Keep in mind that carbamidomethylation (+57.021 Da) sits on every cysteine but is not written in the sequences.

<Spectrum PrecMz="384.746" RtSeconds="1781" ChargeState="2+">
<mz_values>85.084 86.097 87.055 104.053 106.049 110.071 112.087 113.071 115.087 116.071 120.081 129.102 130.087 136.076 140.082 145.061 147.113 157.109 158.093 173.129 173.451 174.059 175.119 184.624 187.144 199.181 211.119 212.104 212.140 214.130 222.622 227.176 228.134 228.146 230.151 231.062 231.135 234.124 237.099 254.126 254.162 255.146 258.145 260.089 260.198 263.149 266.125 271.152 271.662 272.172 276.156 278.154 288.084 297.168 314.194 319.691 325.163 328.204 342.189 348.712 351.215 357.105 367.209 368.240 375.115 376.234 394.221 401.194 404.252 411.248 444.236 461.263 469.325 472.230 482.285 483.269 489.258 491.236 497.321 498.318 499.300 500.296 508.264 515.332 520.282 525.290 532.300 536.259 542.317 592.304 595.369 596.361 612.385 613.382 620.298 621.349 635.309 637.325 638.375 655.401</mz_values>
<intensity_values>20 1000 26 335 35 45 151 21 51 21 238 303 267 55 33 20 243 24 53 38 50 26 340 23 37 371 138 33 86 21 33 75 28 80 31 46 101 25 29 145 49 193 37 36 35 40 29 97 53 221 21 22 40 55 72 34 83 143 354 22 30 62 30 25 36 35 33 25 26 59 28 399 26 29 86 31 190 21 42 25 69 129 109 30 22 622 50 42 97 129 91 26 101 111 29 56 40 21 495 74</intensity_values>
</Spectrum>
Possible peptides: {"RIGLGPR": 0.45}
Interpreted peaks:
86.097 → immonium L/I
112.087 → immonium R-NH3
157.109 → y1-H2O
158.093 → y1-NH3
175.119 → y1
212.140 → b4-NH3^2
228.134 → int(GLG)
254.162 → y2-H2O
255.146 → y2-NH3
272.172 → y2
376.234 → parent-NH3^2
469.325 → a5
497.321 → b5
499.300 → y5
612.385 → y6

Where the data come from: The biological material was derived from Fusobacterium nucleatum subsp. nucleatum ATCC 23726. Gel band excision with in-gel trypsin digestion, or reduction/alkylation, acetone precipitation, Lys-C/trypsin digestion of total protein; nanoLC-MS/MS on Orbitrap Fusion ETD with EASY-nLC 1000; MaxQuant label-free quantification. Peptides were produced with trypsin as the protease. For these measurements the instrument was Orbitrap Fusion and fragmentation was done by HCD.